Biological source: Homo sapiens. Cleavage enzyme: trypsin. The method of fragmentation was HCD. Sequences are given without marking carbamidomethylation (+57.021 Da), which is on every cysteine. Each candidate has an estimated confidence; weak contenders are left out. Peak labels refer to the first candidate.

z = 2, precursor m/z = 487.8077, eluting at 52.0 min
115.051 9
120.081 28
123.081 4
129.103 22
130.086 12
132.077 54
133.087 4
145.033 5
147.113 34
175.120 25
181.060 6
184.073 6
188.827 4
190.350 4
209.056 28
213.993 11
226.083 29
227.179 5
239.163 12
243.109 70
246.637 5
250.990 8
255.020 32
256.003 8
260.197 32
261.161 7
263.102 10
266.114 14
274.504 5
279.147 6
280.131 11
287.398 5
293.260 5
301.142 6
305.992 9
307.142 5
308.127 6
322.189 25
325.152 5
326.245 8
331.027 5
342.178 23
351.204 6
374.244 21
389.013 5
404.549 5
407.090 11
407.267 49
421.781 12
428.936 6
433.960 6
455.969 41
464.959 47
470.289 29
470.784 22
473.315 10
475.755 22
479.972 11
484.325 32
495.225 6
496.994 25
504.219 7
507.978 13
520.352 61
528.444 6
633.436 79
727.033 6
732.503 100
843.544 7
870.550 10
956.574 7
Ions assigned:
  120.081 imm. F
  129.103 y1-H2O
  130.086 y1-NH3
  147.113 y1
  226.083 b2-NH3
  243.109 b2
  260.197 y2
  261.161 internal LF
  325.152 b3-NH3
  326.245 internal VLL
  342.178 b3
  374.244 internal LLF
  407.267 y3
  473.315 internal VLLF
  520.352 y4
  633.436 y5
  732.503 y6
Likeliest peptide: NQVLLFLK
Probability correct: 99%
Formula: C47H79N11O11
Calculated monoisotopic mass: 973.5961 Da
Explained intensity: 46%
Source protein: Mitoguardin 1 (MIGA1, Q8NAN2)
Residues the ladder does not order: N1-Q2